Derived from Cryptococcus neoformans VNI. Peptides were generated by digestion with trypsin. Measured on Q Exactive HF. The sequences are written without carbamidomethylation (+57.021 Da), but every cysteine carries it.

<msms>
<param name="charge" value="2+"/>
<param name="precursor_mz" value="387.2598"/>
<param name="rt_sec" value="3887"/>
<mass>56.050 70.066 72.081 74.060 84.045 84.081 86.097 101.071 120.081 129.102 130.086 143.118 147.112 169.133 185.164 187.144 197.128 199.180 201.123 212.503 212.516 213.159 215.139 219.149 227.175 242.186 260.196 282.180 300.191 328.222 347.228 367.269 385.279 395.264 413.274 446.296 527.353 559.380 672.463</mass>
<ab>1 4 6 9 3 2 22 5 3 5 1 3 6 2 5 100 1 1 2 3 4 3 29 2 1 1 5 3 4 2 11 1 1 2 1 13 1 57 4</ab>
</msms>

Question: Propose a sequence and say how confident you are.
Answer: TLLVSLK (99%)

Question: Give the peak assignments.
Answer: y1 +K (147.112), y2 +L (260.196), y3 +S (347.228), y4 +V (446.296), y5 +L (559.380), y6 +L (672.463), b2 +TL (215.139), b3 +L (328.222), y1-H2O (129.102), y1-NH3 (130.086), y2-H2O (242.186), b2-H2O (197.128), a1 (74.060), a2 (187.144), internal LV-CO (185.164), internal LL-CO (199.180), internal SL (201.123), internal LV (213.159), internal LL (227.175), internal LVS-H2O (282.180), internal LVS (300.191), internal LLVS (413.274), imm V (72.081), imm K-NH3 (84.081), imm L/I (86.097)

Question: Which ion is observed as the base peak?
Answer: The peak at m/z 187.144 is a2: the first 2 residues (TL), charge 1+, minus CO.

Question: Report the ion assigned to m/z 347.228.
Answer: m/z 347.228 is y3: the last 3 residues (SLK), charge 1+.